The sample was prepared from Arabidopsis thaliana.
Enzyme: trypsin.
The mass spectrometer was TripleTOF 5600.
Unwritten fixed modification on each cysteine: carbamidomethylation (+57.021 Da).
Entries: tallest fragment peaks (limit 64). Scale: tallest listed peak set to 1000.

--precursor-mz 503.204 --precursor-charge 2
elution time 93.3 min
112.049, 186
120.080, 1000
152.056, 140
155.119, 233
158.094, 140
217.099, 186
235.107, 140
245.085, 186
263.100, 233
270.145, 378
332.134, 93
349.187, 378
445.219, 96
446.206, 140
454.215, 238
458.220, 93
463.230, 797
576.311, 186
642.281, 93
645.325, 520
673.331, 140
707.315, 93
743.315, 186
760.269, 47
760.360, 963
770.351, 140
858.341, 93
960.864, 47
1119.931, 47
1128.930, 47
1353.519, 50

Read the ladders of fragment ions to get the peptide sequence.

Precursor at m/z 503.204 and 2+, hence neutral mass 1004.393 Da.

y ladder as read from the C-terminus, with water plus a proton (19.018) as the base:
y 349.187: +330.169 = an open gap
y 463.230: +114.043 = N
y 576.311: +113.081 = L/I
y 743.315: +167.004 = S(+79.97)
y 858.341: +115.026 = D
Delta mass, final y ion to intact peptide (MH+): 147.06 = F

Partial sequence: FDS[Phospho]LN[gap 330.169]. L stands for leucine or isoleucine, which have the same mass.

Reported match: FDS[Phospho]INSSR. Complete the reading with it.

330.169 Da is SSR, whose residues add up to 330.165.
Calculated mass 1004.396 Da; observed 1004.393 Da.

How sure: confident, 99%
Marked peaks: 349.187 = y3; 463.230 = y4; 576.311 = y5; 743.315 = y6; 858.341 = y7; 263.100 = b2; 158.094 = y1-NH3; 445.219 = y4-H2O; 446.206 = y4-NH3; 645.325 = y6-H3PO4; 760.360 = y7-H3PO4; 235.107 = a2; 454.215 = p-H3PO4^2; 120.080 = immonium F